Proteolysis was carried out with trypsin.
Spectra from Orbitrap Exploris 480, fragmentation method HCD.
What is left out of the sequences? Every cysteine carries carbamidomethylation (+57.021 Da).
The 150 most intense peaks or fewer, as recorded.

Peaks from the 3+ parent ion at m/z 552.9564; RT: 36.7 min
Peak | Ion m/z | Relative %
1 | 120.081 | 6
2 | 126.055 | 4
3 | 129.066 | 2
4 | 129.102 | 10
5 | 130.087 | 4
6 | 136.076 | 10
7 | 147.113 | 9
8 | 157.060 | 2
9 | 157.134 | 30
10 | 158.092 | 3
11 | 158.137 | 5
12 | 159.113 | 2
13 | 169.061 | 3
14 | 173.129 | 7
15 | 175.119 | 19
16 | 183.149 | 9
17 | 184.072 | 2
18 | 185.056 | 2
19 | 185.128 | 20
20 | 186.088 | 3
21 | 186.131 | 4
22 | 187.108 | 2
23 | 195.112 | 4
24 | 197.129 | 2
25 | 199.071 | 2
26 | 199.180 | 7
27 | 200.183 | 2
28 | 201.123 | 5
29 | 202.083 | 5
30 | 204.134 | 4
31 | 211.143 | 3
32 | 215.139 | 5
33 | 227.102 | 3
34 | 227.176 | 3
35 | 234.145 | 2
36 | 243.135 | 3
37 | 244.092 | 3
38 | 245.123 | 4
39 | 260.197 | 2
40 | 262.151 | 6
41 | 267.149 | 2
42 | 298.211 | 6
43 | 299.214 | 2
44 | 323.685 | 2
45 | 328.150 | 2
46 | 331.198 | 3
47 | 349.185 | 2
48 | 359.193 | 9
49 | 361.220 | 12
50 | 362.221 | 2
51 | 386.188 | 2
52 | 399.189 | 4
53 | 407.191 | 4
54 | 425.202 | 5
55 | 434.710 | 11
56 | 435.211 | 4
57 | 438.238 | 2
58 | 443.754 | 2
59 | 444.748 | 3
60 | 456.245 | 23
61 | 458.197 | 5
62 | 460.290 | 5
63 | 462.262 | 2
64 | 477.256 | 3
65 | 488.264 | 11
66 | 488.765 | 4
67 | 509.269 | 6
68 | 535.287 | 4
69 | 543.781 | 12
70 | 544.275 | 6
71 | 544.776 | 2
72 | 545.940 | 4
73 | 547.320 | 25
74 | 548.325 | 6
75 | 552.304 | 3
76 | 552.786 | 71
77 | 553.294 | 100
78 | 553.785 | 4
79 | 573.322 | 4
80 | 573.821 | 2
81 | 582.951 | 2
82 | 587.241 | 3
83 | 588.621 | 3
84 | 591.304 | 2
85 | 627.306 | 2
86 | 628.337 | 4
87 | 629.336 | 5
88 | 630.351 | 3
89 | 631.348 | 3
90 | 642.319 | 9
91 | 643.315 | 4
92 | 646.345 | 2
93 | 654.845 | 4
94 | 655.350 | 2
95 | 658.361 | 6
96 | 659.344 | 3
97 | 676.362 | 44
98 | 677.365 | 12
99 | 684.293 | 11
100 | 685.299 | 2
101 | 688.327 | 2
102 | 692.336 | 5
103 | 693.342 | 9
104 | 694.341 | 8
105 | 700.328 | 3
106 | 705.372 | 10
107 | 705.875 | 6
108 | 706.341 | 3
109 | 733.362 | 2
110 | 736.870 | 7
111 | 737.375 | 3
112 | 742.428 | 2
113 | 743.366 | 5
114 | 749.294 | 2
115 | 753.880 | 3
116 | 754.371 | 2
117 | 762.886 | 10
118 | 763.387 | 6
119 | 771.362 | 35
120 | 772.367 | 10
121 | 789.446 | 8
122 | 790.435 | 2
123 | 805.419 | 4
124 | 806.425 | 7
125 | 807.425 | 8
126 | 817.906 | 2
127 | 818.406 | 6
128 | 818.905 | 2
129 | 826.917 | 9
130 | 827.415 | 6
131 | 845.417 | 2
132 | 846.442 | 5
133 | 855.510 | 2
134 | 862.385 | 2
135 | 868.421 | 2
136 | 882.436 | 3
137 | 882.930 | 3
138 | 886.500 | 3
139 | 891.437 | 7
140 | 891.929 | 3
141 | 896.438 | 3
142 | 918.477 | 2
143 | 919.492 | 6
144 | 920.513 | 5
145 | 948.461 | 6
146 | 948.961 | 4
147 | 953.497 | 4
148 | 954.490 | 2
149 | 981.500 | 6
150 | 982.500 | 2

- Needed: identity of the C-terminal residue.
  Arginine (R)

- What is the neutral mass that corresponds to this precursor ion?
  Evaluating 3 × (m/z − 1.00728) gives 1655.847 Da.

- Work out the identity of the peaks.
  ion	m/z
y1	175.119
y2	262.151
y3	361.220
y4	460.290
y5	547.320
y6	676.362
y7	789.446
y8	886.500
y8++	443.754
y13++	736.870
b2	185.128
b6	642.319
b7	771.362
b7++	386.188
b8	868.421
b8++	434.710
b9	981.500
y1-NH3	158.092
y2-NH3	245.123
b14-NH3++	733.362
a2	157.134
a7	743.366
internal-GRED	458.197
a2 iso1	158.137
b2 iso1	186.131
y3 iso1	362.221
b8++ iso1	435.211
y5 iso1	548.325
y6 iso1	677.365
y13++ iso1	737.375
b7 iso1	772.367
b9 iso1	982.500

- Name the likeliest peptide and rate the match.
  ALGREDEPIESVVSR 0.99

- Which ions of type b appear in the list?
  b2, b6, b7, b8 and b9.